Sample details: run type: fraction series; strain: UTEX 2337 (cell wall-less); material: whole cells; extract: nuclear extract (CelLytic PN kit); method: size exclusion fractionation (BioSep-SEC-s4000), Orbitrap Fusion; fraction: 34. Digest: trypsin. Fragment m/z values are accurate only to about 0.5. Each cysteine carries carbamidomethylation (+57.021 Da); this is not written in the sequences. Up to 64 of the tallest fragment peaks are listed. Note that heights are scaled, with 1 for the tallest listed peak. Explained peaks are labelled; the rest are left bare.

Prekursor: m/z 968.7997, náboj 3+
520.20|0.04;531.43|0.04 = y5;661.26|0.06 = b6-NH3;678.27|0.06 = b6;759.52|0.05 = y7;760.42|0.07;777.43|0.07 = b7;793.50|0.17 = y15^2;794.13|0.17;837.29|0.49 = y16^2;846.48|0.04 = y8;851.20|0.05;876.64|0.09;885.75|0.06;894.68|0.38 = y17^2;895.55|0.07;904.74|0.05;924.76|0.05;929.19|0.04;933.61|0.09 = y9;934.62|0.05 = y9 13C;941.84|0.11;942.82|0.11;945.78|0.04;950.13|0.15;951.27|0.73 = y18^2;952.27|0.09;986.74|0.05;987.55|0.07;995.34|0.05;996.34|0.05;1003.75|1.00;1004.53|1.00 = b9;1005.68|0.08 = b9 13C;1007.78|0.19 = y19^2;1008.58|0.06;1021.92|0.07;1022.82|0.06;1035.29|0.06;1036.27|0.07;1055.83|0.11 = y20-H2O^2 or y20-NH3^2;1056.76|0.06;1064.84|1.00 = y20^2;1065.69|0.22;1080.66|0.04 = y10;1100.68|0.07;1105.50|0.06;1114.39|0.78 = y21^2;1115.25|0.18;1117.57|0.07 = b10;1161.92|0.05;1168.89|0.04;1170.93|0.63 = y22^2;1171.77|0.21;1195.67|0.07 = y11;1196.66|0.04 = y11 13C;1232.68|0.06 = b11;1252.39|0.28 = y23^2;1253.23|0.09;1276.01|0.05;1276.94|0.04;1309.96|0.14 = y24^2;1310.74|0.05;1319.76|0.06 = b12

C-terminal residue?
Arginine, R.

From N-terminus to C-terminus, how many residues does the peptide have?
Its length is 27 residues.

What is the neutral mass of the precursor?
By the relation M = (m/z − 1.00728) × 3, M is 2903.377 Da.

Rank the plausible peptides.
DGNDYLVNLIDSPGHVDFSSEVTAALR
Match probability: 0.99